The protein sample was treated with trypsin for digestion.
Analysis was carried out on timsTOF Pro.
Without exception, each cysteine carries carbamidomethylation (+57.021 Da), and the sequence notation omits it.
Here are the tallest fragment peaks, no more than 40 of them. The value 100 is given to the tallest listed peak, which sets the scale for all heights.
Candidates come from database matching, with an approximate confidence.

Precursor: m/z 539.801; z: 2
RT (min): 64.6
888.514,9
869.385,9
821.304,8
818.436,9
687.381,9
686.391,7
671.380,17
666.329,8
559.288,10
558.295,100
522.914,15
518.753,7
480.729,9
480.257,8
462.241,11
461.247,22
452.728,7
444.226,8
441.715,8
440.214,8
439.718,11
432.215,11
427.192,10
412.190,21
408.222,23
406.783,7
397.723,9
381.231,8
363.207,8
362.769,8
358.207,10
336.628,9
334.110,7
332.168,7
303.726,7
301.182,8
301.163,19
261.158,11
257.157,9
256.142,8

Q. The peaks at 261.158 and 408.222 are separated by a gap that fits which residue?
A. A gap of 147.064 fits phenylalanine (F), residue mass 147.068.

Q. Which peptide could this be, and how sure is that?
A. IFFLPWQK
Chance of being right: 95%

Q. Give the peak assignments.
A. 461.247 y3+; 558.295 y4+; 671.380 y5+; 818.436 y6+; 261.158 b2+; 408.222 b3+; 257.157 y2-H2O+; 444.226 y3-NH3+; 358.207 internal-FLP

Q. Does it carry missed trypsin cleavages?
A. No site was missed.

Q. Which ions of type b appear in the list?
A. b2 and b3.